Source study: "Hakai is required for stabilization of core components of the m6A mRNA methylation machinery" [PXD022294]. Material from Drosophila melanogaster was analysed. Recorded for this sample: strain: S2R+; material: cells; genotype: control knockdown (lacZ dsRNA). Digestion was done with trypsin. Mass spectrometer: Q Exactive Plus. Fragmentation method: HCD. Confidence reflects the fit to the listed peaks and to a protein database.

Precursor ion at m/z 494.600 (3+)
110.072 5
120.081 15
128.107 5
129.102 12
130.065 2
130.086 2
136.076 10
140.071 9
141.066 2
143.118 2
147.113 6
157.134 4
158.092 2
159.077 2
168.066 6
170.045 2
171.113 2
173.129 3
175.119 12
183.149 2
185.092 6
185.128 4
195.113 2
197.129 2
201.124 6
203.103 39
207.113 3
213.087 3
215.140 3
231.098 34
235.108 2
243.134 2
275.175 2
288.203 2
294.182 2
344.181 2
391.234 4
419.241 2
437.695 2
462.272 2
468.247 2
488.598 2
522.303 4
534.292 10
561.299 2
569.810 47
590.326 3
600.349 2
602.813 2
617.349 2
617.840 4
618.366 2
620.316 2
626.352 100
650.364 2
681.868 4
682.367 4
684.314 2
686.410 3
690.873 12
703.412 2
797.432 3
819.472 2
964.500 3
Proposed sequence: TEIANRFQSFLR (99%)
Theoretical neutral mass: 1480.7787 Da | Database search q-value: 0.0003 | Protein: DNA replication licensing factor Mcm2 (Mcm2, P49735) | Organism: Drosophila melanogaster | Order taken from the database: N5-R6, S9-F10
Annotation:
- 120.081: F immonium
- 157.134: internal-IA-CO
- 158.092: y(1)-NH3
- 175.119: y(1)
- 185.128: internal-IA
- 203.103: a(2)
- 207.113: internal-SF-CO
- 213.087: b(2)-H2O
- 215.140: internal-EI-CO
- 231.098: b(2)
- 235.108: internal-SF
- 243.134: internal-EI
- 288.203: y(2)
- 344.181: b(3)
- 488.598: precursor-H2O+++
- 522.303: y(4)
- 534.292: y(8)++
- 561.299: y(9)-NH3++
- 569.810: y(9)++
- 617.349: y(10)-H2O++
- 617.840: y(10)-NH3++
- 626.352: y(10)++
- 650.364: y(5)
- 681.868: y(11)-H2O++
- 682.367: y(11)-H2O++ M+1
- 690.873: y(11)++
- 797.432: y(6)